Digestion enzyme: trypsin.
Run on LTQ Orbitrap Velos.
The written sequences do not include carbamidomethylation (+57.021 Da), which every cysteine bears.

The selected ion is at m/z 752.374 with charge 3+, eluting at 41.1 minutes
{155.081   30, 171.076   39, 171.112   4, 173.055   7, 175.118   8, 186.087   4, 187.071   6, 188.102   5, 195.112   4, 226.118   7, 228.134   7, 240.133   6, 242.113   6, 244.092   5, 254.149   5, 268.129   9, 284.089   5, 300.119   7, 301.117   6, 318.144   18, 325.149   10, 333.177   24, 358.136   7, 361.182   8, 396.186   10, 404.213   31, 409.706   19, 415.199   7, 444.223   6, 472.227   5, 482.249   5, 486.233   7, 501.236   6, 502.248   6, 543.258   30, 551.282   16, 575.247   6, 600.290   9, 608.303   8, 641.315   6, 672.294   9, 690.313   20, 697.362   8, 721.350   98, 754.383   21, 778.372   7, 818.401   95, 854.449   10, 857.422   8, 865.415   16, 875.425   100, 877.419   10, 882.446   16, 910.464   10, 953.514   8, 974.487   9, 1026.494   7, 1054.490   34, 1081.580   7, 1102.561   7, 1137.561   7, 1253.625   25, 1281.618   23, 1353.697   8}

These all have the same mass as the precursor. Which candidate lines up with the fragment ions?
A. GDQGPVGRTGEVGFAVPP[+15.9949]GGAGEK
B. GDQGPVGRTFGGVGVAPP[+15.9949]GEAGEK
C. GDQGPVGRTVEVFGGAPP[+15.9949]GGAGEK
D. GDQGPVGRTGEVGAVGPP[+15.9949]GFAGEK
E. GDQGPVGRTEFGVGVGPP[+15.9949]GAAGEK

D, sequence GDQGPVGRTGEVGAVGPP[+15.9949]GFAGEK.

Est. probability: 0.90
Fragment matches:
155.081  internal GP
171.076  internal P[+15.9949]G
171.112  internal AV
173.055  b2
186.087  internal QG
187.071  internal GE
228.134  internal VGA
244.092  internal DQ
254.149  internal GPV
268.129  internal GPP[+15.9949]
284.089  b3-NH3
301.117  b3
318.144  internal P[+15.9949]GF
325.149  internal GPP[+15.9949]G
333.177  y3
358.136  b4
361.182  y7++
404.213  y4
409.706  y8++
415.199  internal PP[+15.9949]GF
444.223  internal RTGE
486.233  internal PP[+15.9949]GFA
543.258  internal PP[+15.9949]GFAG
551.282  y5
575.247  internal P[+15.9949]GFAGE
608.303  y6
641.315  b14++
721.350  y7
818.401  y8
857.422  y9-H2O
875.425  y9
974.487  y10
1026.494  a11
1054.490  b11
1102.561  y12
1253.625  a14
1281.618  b14